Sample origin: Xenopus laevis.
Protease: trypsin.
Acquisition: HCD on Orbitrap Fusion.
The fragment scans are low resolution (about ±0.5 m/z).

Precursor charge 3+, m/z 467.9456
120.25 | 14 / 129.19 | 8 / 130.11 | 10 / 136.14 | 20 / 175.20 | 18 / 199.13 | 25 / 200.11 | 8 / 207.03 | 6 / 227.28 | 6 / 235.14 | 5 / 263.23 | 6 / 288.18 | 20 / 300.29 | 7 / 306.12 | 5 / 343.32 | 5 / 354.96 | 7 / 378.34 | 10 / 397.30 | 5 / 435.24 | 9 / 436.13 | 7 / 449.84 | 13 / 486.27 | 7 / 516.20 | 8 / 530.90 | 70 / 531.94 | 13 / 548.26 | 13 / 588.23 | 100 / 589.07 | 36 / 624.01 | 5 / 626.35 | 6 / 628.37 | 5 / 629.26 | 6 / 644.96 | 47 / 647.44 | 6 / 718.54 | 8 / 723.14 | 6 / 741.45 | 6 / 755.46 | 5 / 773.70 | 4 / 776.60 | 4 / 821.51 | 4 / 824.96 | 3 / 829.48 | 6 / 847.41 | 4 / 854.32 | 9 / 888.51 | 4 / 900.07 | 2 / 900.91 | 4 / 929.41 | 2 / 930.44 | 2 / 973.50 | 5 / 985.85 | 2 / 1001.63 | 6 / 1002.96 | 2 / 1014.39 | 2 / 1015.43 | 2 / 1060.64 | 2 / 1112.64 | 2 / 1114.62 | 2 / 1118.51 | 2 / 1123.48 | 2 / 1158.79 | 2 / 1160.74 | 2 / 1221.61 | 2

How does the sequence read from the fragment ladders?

The precursor's neutral mass is 1400.815 Da, given m/z 467.9456 and charge 3+.

y ladder as read from the C-terminus, with water plus a proton (19.018) as the base:
y1 175.20: +156.18 = R
y2 288.18: +112.98 = L/I
y3 435.24: +147.06 = F
y4 548.26: +113.02 = L/I
y5 647.44: +99.18 = V
y6 718.54: +71.10 = A
y7 847.41: +128.87 = E
y9 1060.64: +213.23 = a gap that fits G + R, or N + V (order open)
MH+ minus the last y ion: 341.18 = a gap (residues unknown)

b-ion series, N-terminus onward, starting at 1.007 (a proton):
b2 227.28: +226.27 = a gap that fits E + P, or L/I + L/I (order open)
b? 755.46: +528.18 = a gap (residues unknown)
b? 854.32: +98.86 = V
b? 1114.62: +260.30 = a gap that fits E + M, or F + L/I, or L/I + M(+15.99), or P + Y (order open)
From the final b ion to the full peptide (MH+, water subtracted): 269.19 = a gap that fits L/I + R (order open)

b 227.28 plus y 1060.64 differs from the neutral mass plus two protons by 114.91 = D

Putting the steps together: <226.27>D<213.23>EAVLFLR. This is not a full sequence. I and L are not distinguished.

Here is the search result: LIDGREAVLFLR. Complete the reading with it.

226.27 Da is LI, whose residues add up to 226.168.
213.23 Da is GR, whose residues add up to 213.123.
The peptide's calculated mass is 1400.814 Da.

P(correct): 99%
Peak assignments:
m/z 120.25: imm. F
m/z 175.20: y1
m/z 199.13: a2
m/z 227.28: b2
m/z 288.18: y2
m/z 378.34: b7++
m/z 435.24: y3
m/z 530.90: y9++
m/z 548.26: y4
m/z 588.23: y10++
m/z 644.96: y11++
m/z 647.44: y5
m/z 718.54: y6
m/z 755.46: b7
m/z 829.48: y7-H2O
m/z 847.41: y7
m/z 854.32: b8
m/z 1060.64: y9
m/z 1114.62: b10